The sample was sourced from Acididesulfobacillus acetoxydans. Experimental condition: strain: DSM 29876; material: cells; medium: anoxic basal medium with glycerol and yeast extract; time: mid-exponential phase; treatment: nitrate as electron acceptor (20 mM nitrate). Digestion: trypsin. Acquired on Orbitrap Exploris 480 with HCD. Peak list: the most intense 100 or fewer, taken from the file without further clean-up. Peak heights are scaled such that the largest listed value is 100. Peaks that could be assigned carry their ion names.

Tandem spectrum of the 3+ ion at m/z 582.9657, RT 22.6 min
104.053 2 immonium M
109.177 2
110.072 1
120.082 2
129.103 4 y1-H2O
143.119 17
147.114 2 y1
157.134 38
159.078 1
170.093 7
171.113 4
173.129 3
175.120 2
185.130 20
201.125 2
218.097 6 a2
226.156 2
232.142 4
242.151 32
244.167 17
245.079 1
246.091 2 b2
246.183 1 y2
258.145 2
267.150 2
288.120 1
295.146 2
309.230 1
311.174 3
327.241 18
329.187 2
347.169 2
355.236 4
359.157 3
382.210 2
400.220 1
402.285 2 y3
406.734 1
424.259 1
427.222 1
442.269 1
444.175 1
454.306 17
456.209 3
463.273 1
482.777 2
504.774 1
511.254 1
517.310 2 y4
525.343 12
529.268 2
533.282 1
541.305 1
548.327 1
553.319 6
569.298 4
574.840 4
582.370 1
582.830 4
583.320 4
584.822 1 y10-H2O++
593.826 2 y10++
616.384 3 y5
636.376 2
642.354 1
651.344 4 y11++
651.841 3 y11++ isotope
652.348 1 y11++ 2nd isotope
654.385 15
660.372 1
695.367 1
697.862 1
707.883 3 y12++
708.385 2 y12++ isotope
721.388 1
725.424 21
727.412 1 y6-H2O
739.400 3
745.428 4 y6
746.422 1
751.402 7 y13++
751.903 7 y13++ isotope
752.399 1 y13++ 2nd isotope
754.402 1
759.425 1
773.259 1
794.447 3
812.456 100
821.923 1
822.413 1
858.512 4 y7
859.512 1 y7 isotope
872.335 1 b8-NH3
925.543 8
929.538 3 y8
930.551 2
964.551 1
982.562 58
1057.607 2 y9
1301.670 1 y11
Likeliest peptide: NMSIDEQALEVDRVK
Match probability: 0.90
Modifications: none; Theoretical neutral mass: 1745.8618 Da; Mass error: +7.7 ppm; Share of listed intensity explained: 13%; Bond coverage: 13 of 14; Organism: Acididesulfobacillus acetoxydans; Observed mass: 1745.875 Da; Order not fixed by the main ion series: N1-M2
Further peaks fit a co-eluting peptide: ALGISAEAPLPK (2+), giving b2 185.13, b3 242.15, y2 244.17, b4 355.24, b5 442.27, y4 454.31, y5 525.34, b7 642.35, y6 654.39, y7 725.42, y8 812.46, y9 925.54, y10 982.56